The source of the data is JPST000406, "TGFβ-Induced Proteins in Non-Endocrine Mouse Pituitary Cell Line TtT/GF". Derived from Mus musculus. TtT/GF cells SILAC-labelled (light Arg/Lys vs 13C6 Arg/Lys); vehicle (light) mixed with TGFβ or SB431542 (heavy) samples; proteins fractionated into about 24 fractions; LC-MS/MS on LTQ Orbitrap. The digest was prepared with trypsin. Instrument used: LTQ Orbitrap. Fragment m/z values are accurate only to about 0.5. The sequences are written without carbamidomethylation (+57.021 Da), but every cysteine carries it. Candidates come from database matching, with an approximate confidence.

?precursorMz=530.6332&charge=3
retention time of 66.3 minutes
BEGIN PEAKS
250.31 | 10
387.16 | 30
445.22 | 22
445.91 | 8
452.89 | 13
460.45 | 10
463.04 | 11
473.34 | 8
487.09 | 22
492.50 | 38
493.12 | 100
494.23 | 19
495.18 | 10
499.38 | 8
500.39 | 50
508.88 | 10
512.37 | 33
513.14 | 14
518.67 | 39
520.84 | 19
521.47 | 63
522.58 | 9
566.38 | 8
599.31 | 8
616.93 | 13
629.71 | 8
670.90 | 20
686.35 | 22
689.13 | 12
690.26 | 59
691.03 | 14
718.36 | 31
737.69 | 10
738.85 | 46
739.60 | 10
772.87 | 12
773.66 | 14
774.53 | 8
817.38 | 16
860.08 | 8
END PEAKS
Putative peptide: LPFTAMGVSSVIHPK(+6.02)
ID confidence: secure
Elemental formula: C67[13C]6H118N18O19S | Calculated monoisotopic mass: 1588.8743 Da | Precursor error: +2.2 ppm | Share of listed intensity explained: 49% | Bond coverage: 11 of 14 | Organism: Mus musculus
Peak assignments: y2 = 250.31; y3 = 387.16; y4 = 500.39; y5 = 599.31; y6 = 686.35; y11++ = 566.38; y12++ = 616.93; y13++ = 690.26; y14++ = 738.85; y14+++ = 493.12; b7 = 718.36; b8 = 817.38; b9++ = 452.89; b13++ = 670.90